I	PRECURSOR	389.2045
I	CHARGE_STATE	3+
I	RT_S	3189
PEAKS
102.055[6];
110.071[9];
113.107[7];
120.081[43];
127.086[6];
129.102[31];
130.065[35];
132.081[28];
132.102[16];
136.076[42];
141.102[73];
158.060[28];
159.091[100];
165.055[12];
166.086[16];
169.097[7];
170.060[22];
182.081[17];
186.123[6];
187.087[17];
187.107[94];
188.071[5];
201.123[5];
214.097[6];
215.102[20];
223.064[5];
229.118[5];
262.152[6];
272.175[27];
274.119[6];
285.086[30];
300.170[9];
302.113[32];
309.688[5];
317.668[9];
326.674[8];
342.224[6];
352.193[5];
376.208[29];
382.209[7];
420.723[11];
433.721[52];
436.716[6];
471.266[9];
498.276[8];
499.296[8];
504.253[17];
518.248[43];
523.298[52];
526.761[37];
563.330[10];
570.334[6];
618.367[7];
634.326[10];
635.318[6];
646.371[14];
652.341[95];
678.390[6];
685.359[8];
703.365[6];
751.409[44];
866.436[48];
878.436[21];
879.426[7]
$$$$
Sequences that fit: {"LWDVEGRKY": "99%"}
Mods: none
Theoretical neutral mass: 1164.5928 Da
Error: -0.9 ppm
Share of listed intensity explained: 60%
Cleavages seen: 6 of 8
From protein: Ornithine aminotransferase, mitochondrial (OAT, P04181)
Residues: 70-78
Species: Homo sapiens
Measured neutral mass: 1164.592 Da
Peak annotations: 102.055 immonium E, 136.076 immonium Y, 159.091 immonium W, 182.081 y1, 187.107 internal DV-CO, 201.123 internal VE-CO, 215.102 internal DV, 229.118 internal VE, 262.152 y4 2+, 272.175 a2, 274.119 internal WD-CO, 300.170 b2, 302.113 internal WD, 317.668 y5-H2O 2+, 326.674 y5 2+, 342.224 internal GRK, 376.208 y6 2+, 433.721 y7 2+, 471.266 internal EGRK, 518.248 y8-NH3 2+, 523.298 y4, 526.761 y8 2+, 634.326 y5-H2O, 635.318 y5-NH3, 652.341 y5, 751.409 y6, 866.436 y7

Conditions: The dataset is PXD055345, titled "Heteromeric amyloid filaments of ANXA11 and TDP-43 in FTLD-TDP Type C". Species: Homo sapiens. Peptides were produced with chymotrypsin as the protease. MS/MS on Q Exactive Plus, fragmentation by HCD.